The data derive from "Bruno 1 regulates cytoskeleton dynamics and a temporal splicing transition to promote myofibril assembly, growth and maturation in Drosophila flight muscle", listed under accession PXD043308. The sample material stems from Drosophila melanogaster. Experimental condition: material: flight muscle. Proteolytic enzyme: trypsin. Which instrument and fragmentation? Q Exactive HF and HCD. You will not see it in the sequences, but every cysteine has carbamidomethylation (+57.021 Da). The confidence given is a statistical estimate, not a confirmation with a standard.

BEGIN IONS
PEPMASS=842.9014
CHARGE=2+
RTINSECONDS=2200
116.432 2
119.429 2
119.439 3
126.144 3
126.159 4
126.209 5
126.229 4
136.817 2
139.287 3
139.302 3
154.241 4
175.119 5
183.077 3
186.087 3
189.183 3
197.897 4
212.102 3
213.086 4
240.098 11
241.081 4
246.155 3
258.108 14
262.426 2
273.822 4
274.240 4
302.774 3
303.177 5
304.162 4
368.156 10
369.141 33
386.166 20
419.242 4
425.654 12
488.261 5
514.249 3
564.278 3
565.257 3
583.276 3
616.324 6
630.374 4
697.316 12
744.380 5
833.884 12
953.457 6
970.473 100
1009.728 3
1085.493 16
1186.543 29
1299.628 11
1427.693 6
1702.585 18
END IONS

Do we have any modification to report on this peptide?
No reportable modification.

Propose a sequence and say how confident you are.
1. QEQLTDPEQQQNAR (prob. 99%)

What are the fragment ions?
mz,ion
175.119,y1
186.087,NA internal
213.086,DP internal
240.098,b2-H2O
241.081,b2-NH3
246.155,y2
258.108,b2
368.156,b3-H2O
369.141,b3-NH3
386.166,b3
488.261,y4
583.276,b5-NH3
616.324,y5
697.316,b6-H2O
744.380,y6
833.884,p-H2O^2+
953.457,y8-NH3
970.473,y8
1085.493,y9
1186.543,y10
1299.628,y11
1427.693,y12

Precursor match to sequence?
The m/z should be 842.8979 in theory, so the error is +4.2 ppm.